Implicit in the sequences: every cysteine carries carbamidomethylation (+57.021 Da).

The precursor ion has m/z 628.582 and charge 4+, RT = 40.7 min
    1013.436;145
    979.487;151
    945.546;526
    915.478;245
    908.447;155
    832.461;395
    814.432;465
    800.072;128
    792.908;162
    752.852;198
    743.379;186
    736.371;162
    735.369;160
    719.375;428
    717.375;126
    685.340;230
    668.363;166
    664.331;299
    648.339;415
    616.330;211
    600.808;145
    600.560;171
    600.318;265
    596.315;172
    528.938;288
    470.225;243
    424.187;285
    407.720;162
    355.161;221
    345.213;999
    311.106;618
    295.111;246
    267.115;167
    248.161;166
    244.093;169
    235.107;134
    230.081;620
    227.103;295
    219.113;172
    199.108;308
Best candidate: IPEQSIILLHACAHNPTGVDPTK (probable)
Molecular formula: C110H179N31O34S
Share of listed intensity explained: 29%
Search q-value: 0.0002
Residues the ladder does not order: P2-I6, H10-N15, G18-D20, T22-K23
Peaks accounted for: 345.21 y3+, 814.43 y8+, 470.23 internal-PTGVD, 355.16 internal-PEQ, 616.33 y6+, 752.85 y14++, 248.16 y2+, 668.36 b6+, 407.72 y8++, 800.07 y22+++, 717.38 y7+

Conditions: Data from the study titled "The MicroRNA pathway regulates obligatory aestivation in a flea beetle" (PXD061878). The sample was obtained from Psylliodes chrysocephalus. Recorded for this sample: material: whole body, adult females (pool of 4). For digestion, trypsin was used. Fragment spectra were generated by HCD and measured on Q Exactive.